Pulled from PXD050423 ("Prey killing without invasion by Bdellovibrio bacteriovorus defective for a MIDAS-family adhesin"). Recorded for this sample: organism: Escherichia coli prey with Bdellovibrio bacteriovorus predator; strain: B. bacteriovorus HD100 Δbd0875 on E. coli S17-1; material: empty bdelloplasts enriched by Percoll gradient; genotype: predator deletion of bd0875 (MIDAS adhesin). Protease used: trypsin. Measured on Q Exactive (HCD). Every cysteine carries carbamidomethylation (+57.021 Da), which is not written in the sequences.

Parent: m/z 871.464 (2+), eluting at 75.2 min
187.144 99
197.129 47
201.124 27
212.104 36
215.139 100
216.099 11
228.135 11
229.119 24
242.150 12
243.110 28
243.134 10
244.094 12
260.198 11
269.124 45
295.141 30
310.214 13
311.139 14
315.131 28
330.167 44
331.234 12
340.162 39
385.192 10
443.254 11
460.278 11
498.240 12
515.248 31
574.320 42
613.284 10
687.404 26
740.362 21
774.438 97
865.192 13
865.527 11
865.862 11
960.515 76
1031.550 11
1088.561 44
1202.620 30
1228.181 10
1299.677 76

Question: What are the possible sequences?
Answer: {"ITLDPNGAWSLNEAIK": "confident"}

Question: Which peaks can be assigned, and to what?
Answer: 187.14: a2, 197.13: b2-H2O, 201.12: SL internal, 212.10: PN internal, 215.14: b2, 216.10: NE-CO internal, 228.14: LN internal, 229.12: LD internal, 243.11: NGA internal, 244.09: NE internal, 260.20: y2, 269.12: PNG internal, 310.21: b3-H2O, 315.13: NEA internal, 330.17: TLD internal, 331.23: y3, 340.16: PNGA internal, 443.25: b4, 460.28: y4, 574.32: y5, 687.40: y6, 774.44: y7, 960.52: y8, 1031.55: y9, 1202.62: y11, 1299.68: y12